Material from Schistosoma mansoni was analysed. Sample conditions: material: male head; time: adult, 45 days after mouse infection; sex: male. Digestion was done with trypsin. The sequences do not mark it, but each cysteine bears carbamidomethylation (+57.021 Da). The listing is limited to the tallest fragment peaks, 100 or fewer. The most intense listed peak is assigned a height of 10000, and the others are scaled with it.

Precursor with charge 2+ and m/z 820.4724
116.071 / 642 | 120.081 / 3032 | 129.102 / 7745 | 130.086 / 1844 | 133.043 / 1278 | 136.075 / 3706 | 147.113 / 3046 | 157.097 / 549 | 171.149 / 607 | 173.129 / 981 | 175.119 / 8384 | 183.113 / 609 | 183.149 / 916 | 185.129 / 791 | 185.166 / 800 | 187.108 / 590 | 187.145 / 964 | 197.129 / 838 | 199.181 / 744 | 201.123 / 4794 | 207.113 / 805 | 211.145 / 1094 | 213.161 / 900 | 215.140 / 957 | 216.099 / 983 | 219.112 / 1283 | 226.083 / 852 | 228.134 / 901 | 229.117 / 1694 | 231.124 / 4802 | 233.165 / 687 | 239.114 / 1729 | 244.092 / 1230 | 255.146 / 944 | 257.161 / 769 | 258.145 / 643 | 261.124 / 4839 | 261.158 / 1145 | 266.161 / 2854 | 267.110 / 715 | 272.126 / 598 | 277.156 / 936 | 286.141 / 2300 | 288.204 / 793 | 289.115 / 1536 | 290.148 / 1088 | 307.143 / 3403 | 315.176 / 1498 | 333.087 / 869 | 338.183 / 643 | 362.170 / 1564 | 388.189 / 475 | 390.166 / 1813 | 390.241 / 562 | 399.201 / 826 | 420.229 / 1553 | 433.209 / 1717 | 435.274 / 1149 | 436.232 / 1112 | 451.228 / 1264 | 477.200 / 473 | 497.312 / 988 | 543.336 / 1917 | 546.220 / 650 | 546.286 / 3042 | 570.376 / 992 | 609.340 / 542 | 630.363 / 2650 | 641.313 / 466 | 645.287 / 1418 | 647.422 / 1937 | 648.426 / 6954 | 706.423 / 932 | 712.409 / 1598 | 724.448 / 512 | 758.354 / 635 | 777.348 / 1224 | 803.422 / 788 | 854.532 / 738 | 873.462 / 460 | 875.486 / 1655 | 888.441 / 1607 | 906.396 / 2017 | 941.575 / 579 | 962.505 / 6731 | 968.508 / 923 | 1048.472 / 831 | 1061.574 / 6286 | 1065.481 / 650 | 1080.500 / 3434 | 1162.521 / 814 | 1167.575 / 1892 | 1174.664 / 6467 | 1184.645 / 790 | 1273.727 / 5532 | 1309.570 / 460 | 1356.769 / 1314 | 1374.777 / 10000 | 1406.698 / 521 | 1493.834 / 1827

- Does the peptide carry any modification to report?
  Negative.

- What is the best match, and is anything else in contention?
  KHTVLVSYGGVNIPR (confidence 0.90)

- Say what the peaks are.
  m/z 175.119: y1
m/z 712.409: y7
m/z 962.505: y9
m/z 1061.574: y10
m/z 1174.664: y11
m/z 1273.727: y12
m/z 1374.777: y13
m/z 266.161: b2
m/z 255.146: y2-NH3
m/z 1356.769: y13-H2O
m/z 1493.834: y14-H2O
m/z 338.183: int HTV
m/z 136.075: Imm-Y

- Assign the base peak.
  Identity of m/z 1374.777: y13 - the last 13 residues (TVLVSYGGVNIPR), charge 1+.

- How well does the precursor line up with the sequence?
  Computed m/z 820.4676, giving +5.9 ppm error.